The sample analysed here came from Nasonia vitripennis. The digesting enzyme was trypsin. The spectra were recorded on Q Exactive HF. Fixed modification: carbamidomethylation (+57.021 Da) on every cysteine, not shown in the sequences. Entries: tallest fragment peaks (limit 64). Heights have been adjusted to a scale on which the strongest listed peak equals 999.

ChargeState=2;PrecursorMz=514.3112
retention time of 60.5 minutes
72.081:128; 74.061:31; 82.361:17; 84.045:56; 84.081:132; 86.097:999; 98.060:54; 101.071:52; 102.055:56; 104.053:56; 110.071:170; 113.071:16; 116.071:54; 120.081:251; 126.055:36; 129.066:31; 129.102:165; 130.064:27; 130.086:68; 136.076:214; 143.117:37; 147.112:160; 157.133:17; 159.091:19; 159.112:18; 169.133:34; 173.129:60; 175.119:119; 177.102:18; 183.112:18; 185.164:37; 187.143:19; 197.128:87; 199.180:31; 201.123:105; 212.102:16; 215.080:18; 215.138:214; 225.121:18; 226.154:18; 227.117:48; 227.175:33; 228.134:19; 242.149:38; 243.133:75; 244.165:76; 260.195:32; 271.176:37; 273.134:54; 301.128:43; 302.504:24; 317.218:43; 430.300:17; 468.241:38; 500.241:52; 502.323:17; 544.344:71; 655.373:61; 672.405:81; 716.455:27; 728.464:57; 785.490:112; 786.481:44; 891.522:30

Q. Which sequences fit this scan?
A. EILQNLGIK [0.99]

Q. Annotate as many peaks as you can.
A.
y1 147.112
y2 260.195
y3 317.218
y4 430.300
y5 544.344
y6 672.405
y7 785.490
b2 243.133
y1-H2O 129.102
y1-NH3 130.086
y6-NH3 655.373
b2-H2O 225.121
a1 102.055
a2 215.138
internal-IL-CO 199.180
internal-IL 227.175
internal-NL 228.134
internal-LQ 242.149
E-H2O immonium 84.045
K-NH3 immonium 84.081
L/I immonium 86.097
Q immonium 101.071

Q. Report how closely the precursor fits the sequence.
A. Against the calculated m/z of 514.3109, the error is +0.5 ppm.

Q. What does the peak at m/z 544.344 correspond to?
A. For m/z 544.344, the assignment is y5: the last 5 residues (NLGIK), charge 1+.

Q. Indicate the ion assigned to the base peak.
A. m/z 86.097 corresponds to L/I immonium, i.e. the immonium ion of leucine or isoleucine.

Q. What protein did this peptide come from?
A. Uncharacterized protein (100124201, A0A7M7G9H3), residues 25 to 33.